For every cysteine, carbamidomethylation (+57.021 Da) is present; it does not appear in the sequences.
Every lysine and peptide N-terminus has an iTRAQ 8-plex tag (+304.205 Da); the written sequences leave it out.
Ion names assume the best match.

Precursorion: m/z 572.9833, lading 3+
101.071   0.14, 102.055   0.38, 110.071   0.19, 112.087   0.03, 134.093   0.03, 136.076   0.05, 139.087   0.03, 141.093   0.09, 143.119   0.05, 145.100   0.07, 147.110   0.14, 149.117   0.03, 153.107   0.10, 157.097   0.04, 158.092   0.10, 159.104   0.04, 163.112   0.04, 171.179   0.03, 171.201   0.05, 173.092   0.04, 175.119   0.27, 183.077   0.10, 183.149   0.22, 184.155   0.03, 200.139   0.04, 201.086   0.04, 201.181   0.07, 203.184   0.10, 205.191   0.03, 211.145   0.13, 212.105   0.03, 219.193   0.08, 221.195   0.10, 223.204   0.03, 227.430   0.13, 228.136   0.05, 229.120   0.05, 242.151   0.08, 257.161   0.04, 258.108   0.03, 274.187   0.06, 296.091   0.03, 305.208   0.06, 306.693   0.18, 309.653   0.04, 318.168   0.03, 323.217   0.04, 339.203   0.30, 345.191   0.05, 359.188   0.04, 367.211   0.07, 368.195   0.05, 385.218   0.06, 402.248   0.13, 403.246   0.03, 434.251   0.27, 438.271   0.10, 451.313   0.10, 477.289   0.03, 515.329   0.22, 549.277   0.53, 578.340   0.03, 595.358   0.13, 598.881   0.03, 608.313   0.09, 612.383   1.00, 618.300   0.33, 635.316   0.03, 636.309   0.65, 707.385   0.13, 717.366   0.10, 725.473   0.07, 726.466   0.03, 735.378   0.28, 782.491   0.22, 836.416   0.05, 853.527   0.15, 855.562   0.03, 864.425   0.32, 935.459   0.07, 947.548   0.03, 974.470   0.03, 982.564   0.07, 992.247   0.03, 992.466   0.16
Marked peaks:
175.119  y1 +R
274.187  y2 +V
402.248  y3 +Q
515.329  y4 +L
612.383  y5 +P
306.693  y5(2+)
725.473  y6 +L
782.491  y7 +G
853.527  y8 +A
982.564  y9 +E
434.251  b1 +E
549.277  b2 +D
636.309  b3 +S
735.378  b4 +V
864.425  b5 +E
935.459  b6 +A
992.466  b7 +G
158.092  y1-NH3
257.161  y2-NH3
385.218  y3-NH3
595.358  y5-NH3
618.300  b3-H2O
717.366  b4-H2O
974.470  b7-H2O
608.313  a3
707.385  a4
173.092  internal EA-CO
183.077  internal EA-H2O
183.149  internal LP-CO
200.139  internal QV-CO
201.086  internal EA
211.145  internal LP
228.136  internal QV
229.120  internal VE
242.151  internal LQ
258.108  internal EAG
339.203  internal PLQ
438.271  internal PLQV
101.071  imm. Q
102.055  imm. E
112.087  imm. R-NH3
184.155  internal LP-CO isotope
Likeliest peptide: EDSVEAGLPLQVR, 99%
Modified residues: only the fixed ones; Backbone bonds with an ion: 12 of 12; Measured neutral mass: 1715.928 Da

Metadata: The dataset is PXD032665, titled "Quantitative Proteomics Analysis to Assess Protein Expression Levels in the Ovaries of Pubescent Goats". Taxonomy: Capra hircus. The sample: strain: Anhui white goat; material: ovary; itraq mix: prepubertal and pubertal ovaries. The protease used was trypsin. MS instrument: Q Exactive HF.